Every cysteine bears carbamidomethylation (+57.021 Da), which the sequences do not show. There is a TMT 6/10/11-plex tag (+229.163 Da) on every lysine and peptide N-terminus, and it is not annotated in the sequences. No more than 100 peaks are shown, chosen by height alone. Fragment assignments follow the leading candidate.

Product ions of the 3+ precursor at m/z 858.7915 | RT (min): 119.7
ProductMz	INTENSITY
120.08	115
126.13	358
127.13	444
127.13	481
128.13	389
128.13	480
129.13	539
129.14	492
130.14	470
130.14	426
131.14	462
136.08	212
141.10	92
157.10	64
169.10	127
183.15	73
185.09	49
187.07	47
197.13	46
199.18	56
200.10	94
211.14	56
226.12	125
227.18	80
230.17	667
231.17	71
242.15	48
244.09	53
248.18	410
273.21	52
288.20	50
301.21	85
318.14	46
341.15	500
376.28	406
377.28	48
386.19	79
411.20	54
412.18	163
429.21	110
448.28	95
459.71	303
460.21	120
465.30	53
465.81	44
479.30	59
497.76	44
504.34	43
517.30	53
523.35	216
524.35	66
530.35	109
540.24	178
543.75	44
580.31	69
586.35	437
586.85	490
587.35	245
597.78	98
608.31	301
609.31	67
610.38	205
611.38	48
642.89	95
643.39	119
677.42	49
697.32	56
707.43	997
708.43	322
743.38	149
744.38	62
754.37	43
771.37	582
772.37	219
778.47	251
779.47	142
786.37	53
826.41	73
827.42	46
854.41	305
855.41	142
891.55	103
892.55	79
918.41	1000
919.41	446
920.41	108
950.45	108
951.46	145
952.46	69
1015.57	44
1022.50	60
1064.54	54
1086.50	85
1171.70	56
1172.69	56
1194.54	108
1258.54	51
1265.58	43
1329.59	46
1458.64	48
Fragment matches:
- 376.28: y1
- 523.35: y2
- 610.38: y3
- 707.43: y4
- 778.47: y5
- 891.55: y6
- 301.21: b1
- 448.28: b2
- 608.31: b3
- 771.37: b4
- 918.41: b5
- 1086.50: b7
- 1258.54: b9
- 1329.59: b10
- 854.41: b5-64
- 951.46: b6-64
- 1022.50: b7-64
- 1194.54: b9-64
- 1265.58: b10-64
- 273.21: a1
- 580.31: a3
- 743.38: a4
- 226.12: internal PAG
- 244.09: internal AGD
- 341.15: internal PAGD
- 412.18: internal PAGDA
- 540.24: internal PAGDAQ
- 120.08: imm. F
- 136.08: imm. Y
- 230.17: tag ion
- 126.13: reporter ion
- 127.13: reporter ion
- 127.13: reporter ion
- 128.13: reporter ion
- 128.13: reporter ion
- 129.13: reporter ion
- 129.14: reporter ion
- 130.14: reporter ion
- 130.14: reporter ion
- 131.14: reporter ion
- 231.17: tag ion 13C
- 377.28: y1 13C
- 524.35: y2 13C
- 609.31: b3 13C
- 611.38: y3 13C
- 708.43: y4 13C
- 744.38: a4 13C
- 772.37: b4 13C
- 779.47: y5 13C
- 855.41: b5-64 13C
- 892.55: y6 13C
- 919.41: b5 13C
- 920.41: b5 13C2
- 952.46: b6-64 13C
Peptide matches:
1. AFCYM[+15.9949]PAGDAQLLLAPSFK, high
Modified residues: oxidation on M5
Chemical formula: C113[13C]8H186N24[15N]2O31S2
Monoisotopic mass: 2573.3428 Da
Mass error: +3.8 ppm
Backbone bonds with an ion: 14 of 18
Organism: Mus musculus
Residues whose order the peaks leave open: P6-A7, G8-D9, Q11-L13

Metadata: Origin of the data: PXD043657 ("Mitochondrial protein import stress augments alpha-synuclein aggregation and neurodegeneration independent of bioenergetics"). Organism: Mus musculus. Sample details: material: spinal cord, Triton X-100 insoluble fraction; extract: 0.5% Triton X-100 insoluble fraction. The protein sample was treated with trypsin for digestion. Instrument for these spectra: Orbitrap Fusion Lumos.